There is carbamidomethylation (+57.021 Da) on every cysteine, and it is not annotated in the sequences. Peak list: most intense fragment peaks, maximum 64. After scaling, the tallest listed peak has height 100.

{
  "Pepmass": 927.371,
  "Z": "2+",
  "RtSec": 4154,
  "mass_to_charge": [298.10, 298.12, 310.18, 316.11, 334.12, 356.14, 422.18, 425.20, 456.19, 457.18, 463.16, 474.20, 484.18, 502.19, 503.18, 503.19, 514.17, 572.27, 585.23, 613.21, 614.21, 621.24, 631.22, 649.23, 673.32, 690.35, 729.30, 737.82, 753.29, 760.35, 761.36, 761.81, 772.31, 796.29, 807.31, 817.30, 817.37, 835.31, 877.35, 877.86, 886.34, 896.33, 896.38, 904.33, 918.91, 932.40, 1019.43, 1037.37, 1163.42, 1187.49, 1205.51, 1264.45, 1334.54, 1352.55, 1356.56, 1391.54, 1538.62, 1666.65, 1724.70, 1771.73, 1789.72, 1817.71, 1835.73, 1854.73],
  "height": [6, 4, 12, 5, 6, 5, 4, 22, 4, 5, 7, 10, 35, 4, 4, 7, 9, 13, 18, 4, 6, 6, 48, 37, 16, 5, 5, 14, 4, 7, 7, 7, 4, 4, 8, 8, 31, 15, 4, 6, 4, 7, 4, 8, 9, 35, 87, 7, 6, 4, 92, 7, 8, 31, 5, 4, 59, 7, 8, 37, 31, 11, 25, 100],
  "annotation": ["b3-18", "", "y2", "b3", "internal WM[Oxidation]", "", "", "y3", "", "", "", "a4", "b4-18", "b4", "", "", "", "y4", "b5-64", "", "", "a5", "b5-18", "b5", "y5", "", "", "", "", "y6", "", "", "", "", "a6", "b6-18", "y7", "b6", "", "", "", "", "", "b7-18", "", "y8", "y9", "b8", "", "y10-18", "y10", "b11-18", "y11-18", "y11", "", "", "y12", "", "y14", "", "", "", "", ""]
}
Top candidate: EGEWM[Oxidation]WSDGSTFDYK (99%)
Modified residues: oxidation on M5 | Intensity explained: 64% | Bond coverage: 12 of 14 | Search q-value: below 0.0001 | Neutral mass: 1852.727 Da

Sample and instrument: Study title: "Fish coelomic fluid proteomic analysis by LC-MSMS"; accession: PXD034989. The digestion used trypsin. MS instrument: timsTOF Pro.